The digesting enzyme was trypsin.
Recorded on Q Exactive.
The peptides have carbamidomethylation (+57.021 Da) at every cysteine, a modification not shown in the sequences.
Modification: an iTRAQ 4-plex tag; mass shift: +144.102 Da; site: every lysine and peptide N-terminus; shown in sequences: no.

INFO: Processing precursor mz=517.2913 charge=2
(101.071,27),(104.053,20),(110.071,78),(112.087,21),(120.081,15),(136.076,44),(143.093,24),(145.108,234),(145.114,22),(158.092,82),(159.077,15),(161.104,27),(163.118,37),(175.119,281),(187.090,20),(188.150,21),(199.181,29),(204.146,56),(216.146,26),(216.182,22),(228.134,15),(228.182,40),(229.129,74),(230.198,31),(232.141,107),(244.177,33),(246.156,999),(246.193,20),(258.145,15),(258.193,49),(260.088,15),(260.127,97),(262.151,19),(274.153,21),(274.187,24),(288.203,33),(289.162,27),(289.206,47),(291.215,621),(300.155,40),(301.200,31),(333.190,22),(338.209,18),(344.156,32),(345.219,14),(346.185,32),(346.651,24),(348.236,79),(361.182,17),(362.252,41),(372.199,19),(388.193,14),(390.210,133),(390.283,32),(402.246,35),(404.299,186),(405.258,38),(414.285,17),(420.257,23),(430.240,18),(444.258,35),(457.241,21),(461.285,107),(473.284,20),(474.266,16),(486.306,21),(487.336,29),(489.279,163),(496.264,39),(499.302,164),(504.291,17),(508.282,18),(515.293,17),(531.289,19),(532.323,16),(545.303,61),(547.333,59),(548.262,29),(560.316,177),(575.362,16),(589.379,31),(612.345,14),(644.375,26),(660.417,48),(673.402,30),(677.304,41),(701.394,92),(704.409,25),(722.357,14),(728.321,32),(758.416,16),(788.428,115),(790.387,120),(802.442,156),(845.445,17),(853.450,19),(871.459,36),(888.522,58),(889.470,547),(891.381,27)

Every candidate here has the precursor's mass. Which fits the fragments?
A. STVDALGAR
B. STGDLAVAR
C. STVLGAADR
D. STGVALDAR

Answer: D
Counting the matched b and y ions gives 7 for A, 10 for B, 7 for C and 15 for D.

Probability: 99%
Marked peaks: 246.156: y2, 175.119: y1, 145.108: intact tag, 560.316: b5, 489.279: b4, 802.442: y8, 390.210: b3, 788.428: b7, 232.141: b1, 461.285: a4, 701.394: y7, 158.092: y1-NH3, 229.129: y2-NH3, 545.303: y5, 204.146: a1, 300.155: int(ALD), 344.156: y3-NH3, 673.402: b6, 644.375: y6, 333.190: b2, 112.087: R-NH3 immonium, 457.241: y4-NH3, 372.199: b3-H2O, 508.282: p-H2O++, 361.182: y3, 532.323: a5, 474.266: y4, 228.134: int(GVA), 258.145: int(TGV)